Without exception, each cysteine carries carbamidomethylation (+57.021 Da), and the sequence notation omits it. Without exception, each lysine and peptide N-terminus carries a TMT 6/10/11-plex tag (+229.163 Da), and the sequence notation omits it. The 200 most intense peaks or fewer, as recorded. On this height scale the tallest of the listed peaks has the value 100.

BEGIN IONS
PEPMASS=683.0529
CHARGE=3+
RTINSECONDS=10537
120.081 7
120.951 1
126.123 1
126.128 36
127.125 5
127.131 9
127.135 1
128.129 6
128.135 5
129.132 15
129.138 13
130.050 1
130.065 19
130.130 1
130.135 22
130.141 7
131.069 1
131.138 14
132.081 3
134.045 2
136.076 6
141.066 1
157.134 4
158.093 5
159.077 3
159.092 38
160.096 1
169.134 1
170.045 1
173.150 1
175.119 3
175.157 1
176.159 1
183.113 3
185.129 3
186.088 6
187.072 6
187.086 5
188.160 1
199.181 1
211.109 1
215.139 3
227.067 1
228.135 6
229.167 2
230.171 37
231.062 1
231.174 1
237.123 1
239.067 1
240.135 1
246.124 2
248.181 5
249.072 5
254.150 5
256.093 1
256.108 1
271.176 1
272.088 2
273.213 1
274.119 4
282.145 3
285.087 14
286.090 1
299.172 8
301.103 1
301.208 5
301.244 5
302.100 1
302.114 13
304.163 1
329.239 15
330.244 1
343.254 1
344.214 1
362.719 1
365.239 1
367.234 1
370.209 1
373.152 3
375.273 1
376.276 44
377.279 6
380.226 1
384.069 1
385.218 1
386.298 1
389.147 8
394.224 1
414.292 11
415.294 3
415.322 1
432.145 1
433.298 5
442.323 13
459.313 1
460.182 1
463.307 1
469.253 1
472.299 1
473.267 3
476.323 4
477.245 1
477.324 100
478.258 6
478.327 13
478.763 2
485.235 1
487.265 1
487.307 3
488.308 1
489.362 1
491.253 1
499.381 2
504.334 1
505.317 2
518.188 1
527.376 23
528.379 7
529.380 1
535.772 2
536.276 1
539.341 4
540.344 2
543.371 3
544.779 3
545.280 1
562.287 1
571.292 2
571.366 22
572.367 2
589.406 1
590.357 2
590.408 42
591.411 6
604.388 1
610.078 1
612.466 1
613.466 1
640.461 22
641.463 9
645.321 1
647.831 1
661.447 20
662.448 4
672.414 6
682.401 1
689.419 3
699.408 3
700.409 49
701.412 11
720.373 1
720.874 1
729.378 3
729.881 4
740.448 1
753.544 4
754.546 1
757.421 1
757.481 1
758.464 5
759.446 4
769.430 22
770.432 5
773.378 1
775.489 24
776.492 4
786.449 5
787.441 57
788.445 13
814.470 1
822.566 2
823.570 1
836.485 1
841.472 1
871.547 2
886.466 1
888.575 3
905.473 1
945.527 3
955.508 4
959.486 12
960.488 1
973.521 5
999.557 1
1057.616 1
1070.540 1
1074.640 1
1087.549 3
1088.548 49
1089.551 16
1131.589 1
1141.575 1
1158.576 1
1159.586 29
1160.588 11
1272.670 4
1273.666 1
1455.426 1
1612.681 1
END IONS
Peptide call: VLEESWDALNAITK (prob. 99%)
Modifications: only the fixed ones; Formula: C87[13C]8H153N19[15N]2O28; Calculated mass: 2046.1403 Da; Precursor mass error: -1.7 ppm; Matched intensity: 74%; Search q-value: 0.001; Protein: Stalled ribosome sensor GCN1 (GCN1, Q92616); Precursor neutral mass: 2046.137 Da; Peptide ends: one end was not made by the enzyme; Order not shown by the fragments: none
Labelled peaks: y1 at 376.276, y2 at 477.324, y3 at 590.408, y4 at 661.447, y5 at 775.489, y6 at 888.575, y8 at 1074.640, b1 at 329.239, b2 at 442.323, b3 at 571.366, b4 at 700.409, b5 at 787.441, b6 at 973.521, b7 at 1088.548, b8 at 1159.586, b9 at 1272.670, y2-H2O at 459.313, y5-H2O at 757.481, y5-NH3 at 758.464, y6-NH3 at 871.547, y8-NH3 at 1057.616, b5-H2O at 769.430, b6-H2O at 955.508, b7-H2O at 1070.540, b8-H2O at 1141.575, a1 at 301.244, a3 at 543.371, a4 at 672.414, a5 at 759.446, a6 at 945.527, a8 at 1131.589, internal AL-CO at 157.134, internal NA-CO at 158.093, internal DA-CO at 159.077, internal AL at 185.129, internal NA at 186.088, internal DA at 187.072, internal IT at 215.139, internal LN at 228.135, internal SW-CO at 246.124, internal SW-H2O at 256.108, internal SW at 274.119, internal ALN at 299.172, internal WD at 302.114, internal ALNA at 370.209, internal WDA at 373.152, internal SWD at 389.147, internal SWDA at 460.182, internal ESWD at 518.188, W immonium at 159.092, tag ion at 230.171, reporter at 126.123, reporter at 126.128, reporter at 127.125, reporter at 127.131, reporter at 127.135, reporter at 128.129, reporter at 128.135, reporter at 129.132, reporter at 129.138, reporter at 130.130, reporter at 130.135, reporter at 130.141, reporter at 131.138, W immonium isotope at 160.096, tag ion isotope at 231.174, b1 isotope at 330.244, y1 isotope at 377.279, y2 isotope at 478.327, b3 isotope at 572.367, y3 isotope at 591.411, y4 isotope at 662.448, b4 isotope at 701.412, b5-H2O isotope at 770.432, y5 isotope at 776.492, b5 isotope at 788.445, b7 isotope at 1089.551, b8 isotope at 1160.588, b9 isotope at 1273.666

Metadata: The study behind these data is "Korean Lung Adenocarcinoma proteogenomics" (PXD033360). The sample is from Homo sapiens. Recorded for this sample: material: lung tissue; clinical group: never-smoker lung adenocarcinoma without EGFR or ALK alteration; extract: tryptic peptides, high-pH reversed-phase fraction, global proteome; fraction: 23. Proteolysis: trypsin. Spectra from Q Exactive, fragmentation method HCD.